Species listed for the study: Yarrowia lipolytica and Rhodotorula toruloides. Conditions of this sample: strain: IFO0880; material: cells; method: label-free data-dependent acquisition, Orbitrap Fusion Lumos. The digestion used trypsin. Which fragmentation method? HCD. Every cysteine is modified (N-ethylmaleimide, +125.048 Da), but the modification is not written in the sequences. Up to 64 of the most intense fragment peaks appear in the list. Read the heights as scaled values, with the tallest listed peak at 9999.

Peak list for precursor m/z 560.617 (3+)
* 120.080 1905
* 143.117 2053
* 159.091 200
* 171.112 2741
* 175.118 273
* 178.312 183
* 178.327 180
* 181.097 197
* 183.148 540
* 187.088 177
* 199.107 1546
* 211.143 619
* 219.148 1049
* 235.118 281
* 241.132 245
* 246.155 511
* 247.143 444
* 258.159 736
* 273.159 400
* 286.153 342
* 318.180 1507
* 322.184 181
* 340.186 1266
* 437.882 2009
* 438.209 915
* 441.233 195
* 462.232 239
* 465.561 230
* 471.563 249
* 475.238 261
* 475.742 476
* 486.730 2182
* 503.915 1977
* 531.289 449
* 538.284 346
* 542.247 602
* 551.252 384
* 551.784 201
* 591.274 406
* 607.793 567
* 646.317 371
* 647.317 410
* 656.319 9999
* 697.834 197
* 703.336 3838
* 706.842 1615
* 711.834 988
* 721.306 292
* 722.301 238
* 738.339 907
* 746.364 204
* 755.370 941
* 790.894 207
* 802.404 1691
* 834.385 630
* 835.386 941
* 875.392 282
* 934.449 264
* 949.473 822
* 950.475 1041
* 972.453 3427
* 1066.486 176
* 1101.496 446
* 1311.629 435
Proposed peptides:
1) VAPTPLEPHFESEAR - confident
Matched intensity: 66%
Cleavages seen: 13 of 14
Stretches of unproven order: S12-E13
Annotation:
* 120.080 1905 "imm. F"
* 143.117 2053 "a2"
* 159.091 200 "n/a"
* 171.112 2741 "b2"
* 175.118 273 "y1"
* 178.312 183 "n/a"
* 178.327 180 "n/a"
* 181.097 197 "internal-PT-H2O"
* 183.148 540 "internal-PL-CO"
* 187.088 177 "n/a"
* 199.107 1546 "internal-PT"
* 211.143 619 "internal-PL"
* 219.148 1049 "n/a"
* 235.118 281 "internal-PH"
* 241.132 245 "n/a"
* 246.155 511 "y2"
* 247.143 444 "n/a"
* 258.159 736 "n/a"
* 273.159 400 "n/a"
* 286.153 342 "n/a"
* 318.180 1507 "n/a"
* 322.184 181 "n/a"
* 340.186 1266 "internal-PLE"
* 437.882 2009 "n/a"
* 438.209 915 "y7 2+"
* 441.233 195 "internal-TPLE"
* 462.232 239 "y4"
* 465.561 230 "n/a"
* 471.563 249 "y12 3+"
* 475.238 261 "n/a"
* 475.742 476 "n/a"
* 486.730 2182 "y8 2+"
* 503.915 1977 "y13 3+"
* 531.289 449 "n/a"
* 538.284 346 "internal-PTPLE"
* 542.247 602 "y9-H2O 2+"
* 551.252 384 "y9 2+"
* 551.784 201 "n/a"
* 591.274 406 "y5"
* 607.793 567 "y10 2+"
* 646.317 371 "n/a"
* 647.317 410 "y11-H2O 2+"
* 656.319 9999 "y11 2+"
* 697.834 197 "y12-H2O 2+"
* 703.336 3838 "n/a"
* 706.842 1615 "y12 2+"
* 711.834 988 "n/a"
* 721.306 292 "y6-NH3"
* 722.301 238 "n/a"
* 738.339 907 "y6"
* 746.364 204 "y13-H2O 2+"
* 755.370 941 "y13 2+"
* 790.894 207 "y14 2+"
* 802.404 1691 "n/a"
* 834.385 630 "n/a"
* 835.386 941 "n/a"
* 875.392 282 "y7"
* 934.449 264 "n/a"
* 949.473 822 "n/a"
* 950.475 1041 "n/a"
* 972.453 3427 "y8"
* 1066.486 176 "n/a"
* 1101.496 446 "y9"
* 1311.629 435 "y11"
Probable co-eluting peptide: GIFVGDEQVR, 2+, precursor 560.29. Ions: b3 318.18, y4 531.29, y5 646.32, y6 703.34, y7 802.40, y8 949.47